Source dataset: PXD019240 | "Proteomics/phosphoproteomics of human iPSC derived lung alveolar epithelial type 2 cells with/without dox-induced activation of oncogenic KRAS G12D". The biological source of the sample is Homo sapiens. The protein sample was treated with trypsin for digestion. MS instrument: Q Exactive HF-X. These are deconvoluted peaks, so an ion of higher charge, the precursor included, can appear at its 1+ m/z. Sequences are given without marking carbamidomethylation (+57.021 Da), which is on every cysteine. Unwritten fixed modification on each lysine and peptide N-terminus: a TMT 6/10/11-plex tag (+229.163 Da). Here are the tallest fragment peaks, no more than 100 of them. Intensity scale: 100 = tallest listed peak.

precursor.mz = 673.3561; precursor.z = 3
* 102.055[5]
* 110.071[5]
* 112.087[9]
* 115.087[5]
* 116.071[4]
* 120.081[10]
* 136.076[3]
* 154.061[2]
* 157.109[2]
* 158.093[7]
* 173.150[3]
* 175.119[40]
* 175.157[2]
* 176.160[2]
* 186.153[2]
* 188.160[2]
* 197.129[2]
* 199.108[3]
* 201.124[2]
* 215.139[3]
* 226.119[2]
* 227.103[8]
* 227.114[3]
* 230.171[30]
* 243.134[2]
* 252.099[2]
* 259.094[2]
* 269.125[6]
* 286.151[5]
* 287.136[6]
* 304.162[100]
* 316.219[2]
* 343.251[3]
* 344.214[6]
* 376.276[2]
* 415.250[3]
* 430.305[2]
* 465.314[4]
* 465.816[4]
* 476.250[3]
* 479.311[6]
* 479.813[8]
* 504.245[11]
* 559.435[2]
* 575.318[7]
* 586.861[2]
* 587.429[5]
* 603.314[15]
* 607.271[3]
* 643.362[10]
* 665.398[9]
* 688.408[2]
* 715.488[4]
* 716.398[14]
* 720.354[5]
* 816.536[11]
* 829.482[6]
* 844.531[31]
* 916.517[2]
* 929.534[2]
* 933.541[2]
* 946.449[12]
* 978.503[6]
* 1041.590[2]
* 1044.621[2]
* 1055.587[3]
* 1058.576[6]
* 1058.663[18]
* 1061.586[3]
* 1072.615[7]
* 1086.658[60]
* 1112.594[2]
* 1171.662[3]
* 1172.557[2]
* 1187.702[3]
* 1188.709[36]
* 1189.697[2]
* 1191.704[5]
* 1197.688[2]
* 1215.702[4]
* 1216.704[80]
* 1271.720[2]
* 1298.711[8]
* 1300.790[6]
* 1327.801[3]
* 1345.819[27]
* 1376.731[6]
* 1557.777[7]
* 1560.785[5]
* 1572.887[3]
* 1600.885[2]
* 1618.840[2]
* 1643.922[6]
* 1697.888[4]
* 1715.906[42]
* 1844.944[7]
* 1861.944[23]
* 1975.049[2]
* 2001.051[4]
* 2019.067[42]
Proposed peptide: NCVLLSRPEISTDER
Confidence in the match: secure
Modifications: only the fixed ones; Chemical formula: C81[13C]4H145N24[15N]O29S; Error: -0.0 ppm; Intensity explained: 34%; Cleavages seen: 11 of 14; Neutral mass: 2017.046 Da
Ions assigned:
- 175.119: y1
- 304.162: y2
- 607.271: y5
- 720.354: y6
- 946.449: y8
- 344.214: b1
- 504.245: b2
- 603.314: b3
- 716.398: b4
- 829.482: b5
- 916.517: b6
- 1072.615: b7
- 1298.711: b9
- 157.109: y1-H2O
- 158.093: y1-NH3
- 286.151: y2-H2O
- 287.136: y2-NH3
- 1172.557: y10-NH3
- 1055.587: b7-NH3
- 1697.888: b13-NH3
- 316.219: a1
- 476.250: a2
- 575.318: a3
- 1044.621: a7
- 102.055: imm(E)
- 112.087: imm(R-NH3)
- 230.171: intact tag